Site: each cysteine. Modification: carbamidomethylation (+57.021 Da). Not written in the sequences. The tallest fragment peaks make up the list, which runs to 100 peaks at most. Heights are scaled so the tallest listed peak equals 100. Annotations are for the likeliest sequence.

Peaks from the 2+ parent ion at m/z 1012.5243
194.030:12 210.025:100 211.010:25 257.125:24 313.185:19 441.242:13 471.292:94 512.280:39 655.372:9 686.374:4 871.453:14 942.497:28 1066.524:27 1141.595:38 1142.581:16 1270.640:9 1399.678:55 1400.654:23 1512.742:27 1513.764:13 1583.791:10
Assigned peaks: 471.292: y(4), 686.374: y(6) +SQ, 871.453: y(8) +NA, 942.497: y(9) +A, 1141.595: y(12) +GAA, 1270.640: y(13) +E, 1399.678: y(14) +E, 1512.742: y(15) +I, 1583.791: y(16) +A, 313.185: b(3) +AIQ, 441.242: b(4) +Q, 512.280: b(5) +A, 257.125: int(QQ)
Proposed sequence: AIQQAIEEGAAANASQPQVK [99%]
Mods: none; Calculated mass: 2023.0334 Da; Precursor error: +0.3 ppm; Intensity explained: 62%; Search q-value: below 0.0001; Protein's organism: Pseudomonas putida

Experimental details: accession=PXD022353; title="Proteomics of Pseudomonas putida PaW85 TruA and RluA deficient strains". The sample analysed here came from Pseudomonas putida KT2440. Sample conditions: strain: PaW85 (KT2440 isogenic); material: whole cells; genotype: truA deletion; medium: M9 glucose + casamino acids; time: mid-log phase. Protease used: trypsin. Instrument for these spectra: LTQ Orbitrap XL.